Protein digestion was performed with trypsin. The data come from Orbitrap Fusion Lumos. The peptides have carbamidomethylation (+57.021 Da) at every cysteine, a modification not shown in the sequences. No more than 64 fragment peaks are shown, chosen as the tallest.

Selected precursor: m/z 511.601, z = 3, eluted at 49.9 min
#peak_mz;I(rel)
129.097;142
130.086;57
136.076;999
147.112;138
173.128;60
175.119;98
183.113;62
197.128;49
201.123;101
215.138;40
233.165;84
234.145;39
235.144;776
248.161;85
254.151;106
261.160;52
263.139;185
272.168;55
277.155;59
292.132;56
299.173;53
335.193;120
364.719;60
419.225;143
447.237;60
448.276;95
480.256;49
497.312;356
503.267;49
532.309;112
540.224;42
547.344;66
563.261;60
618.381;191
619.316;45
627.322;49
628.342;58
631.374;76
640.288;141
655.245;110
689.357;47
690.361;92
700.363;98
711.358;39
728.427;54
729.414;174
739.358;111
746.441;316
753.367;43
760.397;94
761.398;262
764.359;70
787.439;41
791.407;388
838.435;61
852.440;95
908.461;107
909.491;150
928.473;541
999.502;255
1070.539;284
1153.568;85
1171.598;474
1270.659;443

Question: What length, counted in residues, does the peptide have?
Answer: Peptide length = 14 residues.

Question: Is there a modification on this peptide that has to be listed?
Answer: Negative.

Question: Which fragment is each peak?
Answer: y1 +K 147.112; y2 +T 248.161; y4 +GN 419.225; y5 +I 532.309; y6 +V 631.374; y7 +C 791.407; y8 +H 928.473; y9 +A 999.502; y10 +A 1070.539; y12 +VT 1270.659; b2 +YV 263.139; b11 1171.598; y1-17 130.086; y12-17^2+ 627.322; b11-18 1153.568; a2 235.144; int VT-28 173.128; int VT-18 183.113; int VT 201.123; immonium Y 136.076

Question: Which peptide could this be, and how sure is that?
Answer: YVVTAAHCVIGNTK - 99%

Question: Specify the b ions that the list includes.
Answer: b2 and b11.

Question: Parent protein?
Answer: Peptidase S1 domain-containing protein (g.5876, A0A1B6ER95, Cuerna arida), residues 104 to 117.

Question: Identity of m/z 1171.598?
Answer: Peak m/z 1171.598 -> b11: the first 11 residues (YVVTAAHCVIG), charge 1+.

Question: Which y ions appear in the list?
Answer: y1, y2, y4, y5, y6, y7, y8, y9, y10 and y12.